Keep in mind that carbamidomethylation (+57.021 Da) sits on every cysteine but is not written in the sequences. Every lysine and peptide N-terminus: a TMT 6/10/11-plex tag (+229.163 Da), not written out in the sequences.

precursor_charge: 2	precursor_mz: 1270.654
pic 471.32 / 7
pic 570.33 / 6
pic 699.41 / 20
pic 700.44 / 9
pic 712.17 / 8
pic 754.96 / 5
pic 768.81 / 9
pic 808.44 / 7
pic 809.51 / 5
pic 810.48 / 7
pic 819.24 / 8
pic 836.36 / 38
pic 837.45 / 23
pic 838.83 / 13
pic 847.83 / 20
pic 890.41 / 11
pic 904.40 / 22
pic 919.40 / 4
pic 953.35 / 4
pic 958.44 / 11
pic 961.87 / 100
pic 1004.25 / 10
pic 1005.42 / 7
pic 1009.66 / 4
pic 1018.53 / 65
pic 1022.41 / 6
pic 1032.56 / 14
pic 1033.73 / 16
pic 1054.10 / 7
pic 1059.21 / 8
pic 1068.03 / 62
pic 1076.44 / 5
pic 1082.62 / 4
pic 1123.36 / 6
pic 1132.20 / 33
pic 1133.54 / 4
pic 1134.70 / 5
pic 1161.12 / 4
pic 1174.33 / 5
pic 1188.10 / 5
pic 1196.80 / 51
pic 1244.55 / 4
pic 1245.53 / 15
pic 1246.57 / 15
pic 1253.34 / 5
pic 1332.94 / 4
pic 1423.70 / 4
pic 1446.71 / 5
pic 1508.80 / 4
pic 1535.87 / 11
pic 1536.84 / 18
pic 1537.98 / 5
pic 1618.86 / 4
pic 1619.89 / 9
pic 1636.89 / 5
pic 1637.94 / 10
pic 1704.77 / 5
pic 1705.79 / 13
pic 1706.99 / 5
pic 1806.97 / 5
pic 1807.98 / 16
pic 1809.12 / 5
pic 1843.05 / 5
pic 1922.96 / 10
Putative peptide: LQVEHPVTECITGLDLVQEM (prob. 0.99)
Modified residues: only the fixed ones
Theoretical neutral mass: 2539.2865 Da
Explained intensity: 55%
Bond coverage: 12 of 19
Source protein: Propionyl-CoA carboxylase alpha chain, mitochondrial (PCCA, P05165)
Protein positions: 354-373
Species: Homo sapiens
Residues the ladder does not order: L1-Q2, P6-V7, E9-I11, G13-L14, Q18-M20
Ion assignments:
471.32 → b2
570.33 → b3
699.41 → b4
700.44 → b4 13C
808.44 → a5
819.24 → b5-NH3 or b12²⁺
836.36 → b5
837.45 → b5 13C
904.40 → y8
961.87 → b15²⁺
1018.53 → b16²⁺
1032.56 → b7
1068.03 → b17²⁺
1133.54 → b8
1244.55 → b9-H2O
1245.53 → b9-NH3
1246.57 → b9-NH3 13C
1508.80 → y13
1535.87 → b11
1618.86 → b12-H2O
1619.89 → b12-NH3
1636.89 → b12
1704.77 → y15
1806.97 → b14

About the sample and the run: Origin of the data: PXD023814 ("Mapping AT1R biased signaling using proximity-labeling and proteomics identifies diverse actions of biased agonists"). Source organism: Homo sapiens. Experimental condition: material: cells (streptavidin-enriched proximity-labeled proteins); genotype: doxycycline-inducible AT1R-APEX overexpression; extract: biotin-streptavidin enrichment; method: TMT multiplexed labeling, Orbitrap. Proteins were proteolysed with trypsin. Fragmented by CID. MS2 resolution: low (0.5 m/z tolerance).